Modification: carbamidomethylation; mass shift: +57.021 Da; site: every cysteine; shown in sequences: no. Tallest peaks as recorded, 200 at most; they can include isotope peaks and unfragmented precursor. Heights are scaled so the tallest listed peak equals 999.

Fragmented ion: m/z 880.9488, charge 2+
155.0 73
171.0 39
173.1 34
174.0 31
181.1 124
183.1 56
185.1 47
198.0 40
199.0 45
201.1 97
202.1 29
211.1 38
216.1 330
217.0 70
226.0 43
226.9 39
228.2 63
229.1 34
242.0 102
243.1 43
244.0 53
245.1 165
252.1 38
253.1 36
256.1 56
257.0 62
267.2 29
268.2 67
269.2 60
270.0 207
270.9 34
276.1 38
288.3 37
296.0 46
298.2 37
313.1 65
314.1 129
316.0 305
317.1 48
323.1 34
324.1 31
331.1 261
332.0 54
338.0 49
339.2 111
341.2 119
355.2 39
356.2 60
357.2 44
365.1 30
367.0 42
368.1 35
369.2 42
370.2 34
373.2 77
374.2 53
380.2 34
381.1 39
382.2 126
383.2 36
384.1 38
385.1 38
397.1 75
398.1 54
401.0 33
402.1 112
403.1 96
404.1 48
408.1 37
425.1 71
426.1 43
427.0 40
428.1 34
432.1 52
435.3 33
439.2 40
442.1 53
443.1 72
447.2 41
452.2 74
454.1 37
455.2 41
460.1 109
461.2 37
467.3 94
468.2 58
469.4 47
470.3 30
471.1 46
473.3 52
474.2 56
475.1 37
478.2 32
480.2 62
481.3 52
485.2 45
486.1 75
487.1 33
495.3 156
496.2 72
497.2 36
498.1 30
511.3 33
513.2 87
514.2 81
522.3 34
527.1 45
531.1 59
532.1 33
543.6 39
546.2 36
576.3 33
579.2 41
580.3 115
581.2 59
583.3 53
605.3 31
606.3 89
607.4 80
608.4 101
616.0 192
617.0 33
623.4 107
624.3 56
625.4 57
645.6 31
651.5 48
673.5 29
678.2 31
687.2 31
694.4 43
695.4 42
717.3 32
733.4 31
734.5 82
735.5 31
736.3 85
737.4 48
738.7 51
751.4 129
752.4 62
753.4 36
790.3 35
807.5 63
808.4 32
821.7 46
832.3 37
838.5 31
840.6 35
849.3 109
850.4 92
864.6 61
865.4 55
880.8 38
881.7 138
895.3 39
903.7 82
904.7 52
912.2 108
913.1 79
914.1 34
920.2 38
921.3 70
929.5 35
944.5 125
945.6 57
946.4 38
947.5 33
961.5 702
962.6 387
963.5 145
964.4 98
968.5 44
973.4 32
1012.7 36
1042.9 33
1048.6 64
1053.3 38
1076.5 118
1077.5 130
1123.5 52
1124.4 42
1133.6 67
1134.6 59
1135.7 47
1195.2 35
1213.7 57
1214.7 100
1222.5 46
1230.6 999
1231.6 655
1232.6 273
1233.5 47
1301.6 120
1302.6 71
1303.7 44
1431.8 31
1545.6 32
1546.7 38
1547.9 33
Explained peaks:
y(1) +K(+8.01) 155.0
y(2) +L 268.2
y(3) +N 382.2
y(4) +L 495.3
y(5) +Q 623.4
y(6) +Q 751.4
y(8) +PI 961.5
y(9) +D 1076.5
y(10) +G 1133.6
y(11) +P 1230.6
y(11)++ 616.0
y(12) +A 1301.6
b(2) +SQ 216.1
b(3) +D 331.1
b(4) +E 460.1
b(5) +A 531.1
y(5)-H2O 605.3
y(5)-NH3 606.3
y(6)-H2O 733.4
y(6)-NH3 734.5
y(8)-NH3 944.5
y(11)-NH3 1213.7
b(2)-NH3 199.0
b(3)-H2O 313.1
b(3)-NH3 314.1
b(4)-H2O 442.1
b(4)-NH3 443.1
b(5)-H2O 513.2
a(4) 432.1
y(3) 13C 383.2
b(4) 13C 461.2
y(5) 13C 624.3
y(6)-NH3 13C 735.5
y(6) 13C 752.4
y(8)-NH3 13C 945.6
y(8) 13C 962.6
y(10) 13C 1134.6
y(11) 13C 1231.6
y(12) 13C 1302.6
Assignment: SQDEAPGDPIQQLNLK(+8.01) [99%]
Modified residues: a heavy SILAC label on K16 | Formula: C68[13C]6H121N19[15N]2O28 | Precursor mass error: -0.1 ppm | Share of listed intensity explained: 40% | Bonds covered: 13 of 15 | From protein: Fermitin family homolog 3 (FERMT3, Q86UX7) | Measured neutral mass: 1759.883 Da

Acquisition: Sample origin: Homo sapiens. Run on Orbitrap Fusion. The fragment scans are low resolution (about ±0.5 m/z).